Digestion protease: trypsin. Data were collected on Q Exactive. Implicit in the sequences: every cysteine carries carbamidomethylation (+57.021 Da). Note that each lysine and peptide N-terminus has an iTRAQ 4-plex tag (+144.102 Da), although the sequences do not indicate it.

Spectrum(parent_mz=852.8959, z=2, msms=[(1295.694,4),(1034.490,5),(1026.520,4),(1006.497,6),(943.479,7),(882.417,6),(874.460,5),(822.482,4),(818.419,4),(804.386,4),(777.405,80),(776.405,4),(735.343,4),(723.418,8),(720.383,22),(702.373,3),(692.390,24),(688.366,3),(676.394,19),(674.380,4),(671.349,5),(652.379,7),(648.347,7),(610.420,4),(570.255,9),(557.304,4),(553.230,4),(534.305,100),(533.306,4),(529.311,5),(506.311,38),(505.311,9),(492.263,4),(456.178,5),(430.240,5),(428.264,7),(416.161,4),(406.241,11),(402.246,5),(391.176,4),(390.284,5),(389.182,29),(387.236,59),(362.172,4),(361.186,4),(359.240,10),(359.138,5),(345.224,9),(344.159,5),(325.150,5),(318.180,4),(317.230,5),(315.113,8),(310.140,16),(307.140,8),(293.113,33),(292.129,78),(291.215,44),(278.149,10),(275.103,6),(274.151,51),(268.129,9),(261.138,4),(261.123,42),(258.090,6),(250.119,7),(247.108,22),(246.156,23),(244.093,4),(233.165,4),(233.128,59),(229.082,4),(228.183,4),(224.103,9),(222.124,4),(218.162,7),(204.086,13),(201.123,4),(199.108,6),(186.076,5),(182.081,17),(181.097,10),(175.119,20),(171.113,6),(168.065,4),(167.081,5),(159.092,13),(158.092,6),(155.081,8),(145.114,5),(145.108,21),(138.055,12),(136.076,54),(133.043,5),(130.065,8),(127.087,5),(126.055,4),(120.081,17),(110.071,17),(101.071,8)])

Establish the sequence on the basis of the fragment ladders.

With a charge of 2+, the precursor at m/z 852.8959 amounts to 1703.777 Da as a neutral molecule.

y series read C-terminus first; origin at water plus a proton (19.018):
y1 182.081: +163.063 = Y
y2 310.140: +128.059 = Q
y4 570.255: +260.115 = a gap that may be L/I + M(+15.99), or P + Y (this step gives no order)
Final y -> MH+: 1134.53 = residues not identified by this step

The b-ion series, read from the N-terminus, with a start of 1.007 (one proton):
b1 274.151: +273.144 = E with the terminal +144.10
b2 387.236: +113.085 = L/I
b3 534.305: +147.069 = F
b4 720.383: +186.078 = W
b5 777.405: +57.022 = G
b6 874.460: +97.055 = P
b7 1034.490: +160.030 = C(+57.02)

Joining the ladders at b 1034.490 and y 570.255: 101.05 = T

The steps fix ELFWGPCT<260.115>QY, where a mass stands for residues that they leave open. Each L may be isoleucine.

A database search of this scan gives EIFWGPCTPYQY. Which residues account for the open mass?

The gap of 260.115 is PY, calculated 260.116.
Its calculated mass is 1703.778 Da, and the precursor gives 1703.777.

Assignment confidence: 99%
Annotation: y1 182.081, y2 310.140, y4 570.255, b1 274.151, b2 387.236, b3 534.305, b4 720.383, b5 777.405, b6 874.460, b7 1034.490, y2-H2O 292.129, y2-NH3 293.113, y3-NH3 456.178, y4-NH3 553.230, b4-H2O 702.373, a1 246.156, a2 359.240, a3 506.311, a4 692.390, a7 1006.497, int GP-CO 127.087, int GP 155.081, int TP-CO 171.113, int TP-H2O 181.097, int TP 199.108, int PY-CO 233.128, int PC 258.090, int PY 261.123, int GPC 315.113, int TPY-H2O 344.159, int PCT 359.138, int TPY 362.172, int PYQ 389.182, int FWG 391.176, int GPCT 416.161, Imm-Q 101.071, Imm-F 120.081, Imm-C(cam) 133.043, Imm-Y 136.076, Imm-W 159.092, tag ion 145.108